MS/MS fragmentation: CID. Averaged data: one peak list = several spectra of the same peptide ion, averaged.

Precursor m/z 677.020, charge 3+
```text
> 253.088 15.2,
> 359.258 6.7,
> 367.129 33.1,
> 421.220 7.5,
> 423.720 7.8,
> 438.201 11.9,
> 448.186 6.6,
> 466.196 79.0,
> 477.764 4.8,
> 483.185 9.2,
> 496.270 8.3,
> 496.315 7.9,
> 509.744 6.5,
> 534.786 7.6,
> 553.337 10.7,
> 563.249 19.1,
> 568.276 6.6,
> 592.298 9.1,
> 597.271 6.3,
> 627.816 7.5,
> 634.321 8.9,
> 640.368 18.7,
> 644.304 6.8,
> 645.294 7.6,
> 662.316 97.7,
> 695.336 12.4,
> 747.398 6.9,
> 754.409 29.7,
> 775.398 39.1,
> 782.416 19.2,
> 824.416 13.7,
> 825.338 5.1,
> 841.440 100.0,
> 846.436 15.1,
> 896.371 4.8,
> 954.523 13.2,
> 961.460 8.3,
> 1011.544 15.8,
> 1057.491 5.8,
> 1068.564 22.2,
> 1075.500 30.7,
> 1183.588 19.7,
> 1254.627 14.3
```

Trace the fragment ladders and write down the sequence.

A precursor at m/z 677.020 with charge 3+ means a neutral mass of 2028.038 Da.

Stepping through the y ions from the C-terminus, beginning from water plus a proton (19.018):
y(n) 359.258: +340.240 = unidentified residues
y(n) 496.315: +137.057 = H
y(n) 553.337: +57.022 = G
y(n) 640.368: +87.031 = S
y(n) 754.409: +114.041 = N
y(n) 841.440: +87.031 = S
y(n) 954.523: +113.083 = L/I
y(n) 1011.544: +57.021 = G
y(n) 1068.564: +57.020 = G
y(n) 1183.588: +115.024 = D
y(n) 1254.627: +71.039 = A
Final y -> MH+: 774.42 = unidentified residues

b series (read from the N-terminus; start 1.007, a proton):
b2 253.088: +252.081 = maybe D + H; order not shown
b3 367.129: +114.041 = N
b4 466.196: +99.067 = V
b5 563.249: +97.053 = P
b6 662.316: +99.067 = V
b7 775.398: +113.082 = L/I
b8 846.436: +71.038 = A
b9 961.460: +115.024 = D
b(n) 1075.500: +114.040 = a gap consistent with N, or G + G

Partial sequence: {252.081}NVPVLADGGLSNSGH{340.240}. L = Leu or Ile.

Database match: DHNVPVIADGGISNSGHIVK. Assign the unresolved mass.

- DH: calculated 252.086, observed 252.081
- IVK: calculated 340.247, observed 340.240
Total: 2028.039 Da calculated, 2028.038 Da from the precursor.

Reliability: 99%
Ion assignments: y8 841.440, b6 662.316, b4 466.196, b7 775.398, b3 367.129, b11 1075.500, y7 754.409, y11 1068.564, y12 1183.588, y16++ 782.416, b5 563.249, y6 640.368, y10 1011.544, b2 253.088, b8 846.436, y13 1254.627, y8-NH3 824.416, y9 954.523, b14++ 695.336, a4 438.201, y5 553.337, y12++ 592.298, a6 634.321, internal-PVIAD 496.270, b9 961.460, y4 496.315, b8++ 423.720, y11++ 534.786, b6-NH3 645.294, y8++ 421.220, y13++ 627.816, a7 747.398, b6-H2O 644.304, y3 359.258, b4-H2O 448.186, b10++ 509.744, b11-H2O 1057.491, y9++ 477.764